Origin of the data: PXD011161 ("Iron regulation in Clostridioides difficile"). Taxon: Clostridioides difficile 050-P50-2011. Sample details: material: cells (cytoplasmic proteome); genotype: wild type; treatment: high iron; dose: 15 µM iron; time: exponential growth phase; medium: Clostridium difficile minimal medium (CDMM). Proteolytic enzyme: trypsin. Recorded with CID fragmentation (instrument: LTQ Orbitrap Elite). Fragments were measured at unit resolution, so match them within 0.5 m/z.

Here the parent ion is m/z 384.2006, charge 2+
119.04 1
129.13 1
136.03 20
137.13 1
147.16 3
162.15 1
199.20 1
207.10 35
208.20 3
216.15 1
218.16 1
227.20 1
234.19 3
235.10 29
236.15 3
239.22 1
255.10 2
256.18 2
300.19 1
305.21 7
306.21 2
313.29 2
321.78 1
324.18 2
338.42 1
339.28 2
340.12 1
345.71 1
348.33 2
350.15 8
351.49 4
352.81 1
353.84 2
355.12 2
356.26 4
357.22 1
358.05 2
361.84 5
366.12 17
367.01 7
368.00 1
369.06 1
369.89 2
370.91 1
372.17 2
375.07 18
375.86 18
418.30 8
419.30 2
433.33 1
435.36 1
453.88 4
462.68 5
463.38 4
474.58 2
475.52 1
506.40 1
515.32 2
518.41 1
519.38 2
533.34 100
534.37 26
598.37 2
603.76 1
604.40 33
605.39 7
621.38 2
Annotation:
y1	147.16
a2	207.10
y2	234.19
b2	235.10
y3	305.21
b3	350.15
precursor-H2O++	375.07
y4	418.30
y4 isotope	419.30
b4	463.38
y5-H2O	515.32
y5	533.34
y6	604.40
y6 isotope	605.39
Assignment: YADLASK - secure, 99%
Bonds covered: 6 of 6
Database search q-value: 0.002
Precursor neutral mass: 766.387 Da